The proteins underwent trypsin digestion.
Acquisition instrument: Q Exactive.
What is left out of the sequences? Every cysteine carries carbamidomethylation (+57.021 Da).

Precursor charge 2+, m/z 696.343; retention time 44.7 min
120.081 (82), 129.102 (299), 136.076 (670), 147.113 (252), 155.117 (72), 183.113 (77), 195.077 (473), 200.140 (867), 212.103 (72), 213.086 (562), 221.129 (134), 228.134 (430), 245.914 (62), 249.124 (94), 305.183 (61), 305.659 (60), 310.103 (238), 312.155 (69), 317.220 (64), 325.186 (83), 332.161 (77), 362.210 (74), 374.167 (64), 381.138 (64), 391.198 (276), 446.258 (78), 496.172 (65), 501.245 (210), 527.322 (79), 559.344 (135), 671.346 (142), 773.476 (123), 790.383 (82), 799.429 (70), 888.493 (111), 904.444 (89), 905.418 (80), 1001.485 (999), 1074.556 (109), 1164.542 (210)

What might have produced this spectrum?
  NLYPNLNEETGK 99%

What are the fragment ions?
129.102 y1-H2O; 136.076 imm Y; 147.113 y1; 200.140 a2; 212.103 PN internal; 228.134 b2; 305.183 y3; 325.186 PNL internal; 374.167 b3-NH3; 391.198 b3; 501.245 y9 2+; 790.383 y7; 904.444 y8; 1001.485 y9; 1164.542 y10

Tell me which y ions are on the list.
y1, y3, y7, y8, y9 and y10.

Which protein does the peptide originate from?
Aldo/keto reductase (PV946_07930, A0AAP3YDG3), residues 27 to 38; it is shared, with other genes numbering 1.